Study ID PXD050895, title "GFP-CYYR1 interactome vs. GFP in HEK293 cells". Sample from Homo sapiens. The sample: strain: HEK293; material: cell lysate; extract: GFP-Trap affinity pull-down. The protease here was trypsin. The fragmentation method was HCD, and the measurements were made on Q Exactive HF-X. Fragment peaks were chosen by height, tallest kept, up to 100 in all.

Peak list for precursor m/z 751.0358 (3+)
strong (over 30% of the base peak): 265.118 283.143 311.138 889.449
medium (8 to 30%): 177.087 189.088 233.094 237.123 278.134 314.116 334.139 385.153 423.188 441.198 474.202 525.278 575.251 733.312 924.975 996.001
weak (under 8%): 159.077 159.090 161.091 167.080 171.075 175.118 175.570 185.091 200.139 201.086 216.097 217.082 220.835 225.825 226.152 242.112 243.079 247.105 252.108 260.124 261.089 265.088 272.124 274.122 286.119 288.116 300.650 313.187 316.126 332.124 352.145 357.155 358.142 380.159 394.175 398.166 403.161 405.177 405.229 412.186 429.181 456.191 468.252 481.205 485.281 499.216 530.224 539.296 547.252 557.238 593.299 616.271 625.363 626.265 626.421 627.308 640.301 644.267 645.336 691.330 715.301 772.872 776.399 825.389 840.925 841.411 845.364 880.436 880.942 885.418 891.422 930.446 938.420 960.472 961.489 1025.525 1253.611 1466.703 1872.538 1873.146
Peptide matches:
#1 EMAAAPPGRFNIENIDGPHSK (prob. 90%)
PTMs: none; Elemental formula: C97H151N29O31S; Precursor mass error: +0.2 ppm; Intensity explained: 26%; Cleavages seen: 8 of 20; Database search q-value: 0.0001; Order taken from the database: E1-M2, P7-I15, P18-K21
Matched peaks: a2 (233.094); b2-H2O (243.079); b2 (261.089); int(MAA) (274.122); b3-H2O (314.116); b3 (332.124); b4-H2O (385.153); b4 (403.161); b5-H2O (456.191); y4 (468.252); b5 (474.202); y5 (525.278); y6 (640.301); y15^2 (840.925); y16-H2O^2 (880.436); y16-NH3^2 (880.942); y16^2 (889.449); y17^2 (924.975); y18^2 (960.472); y19^2 (996.001)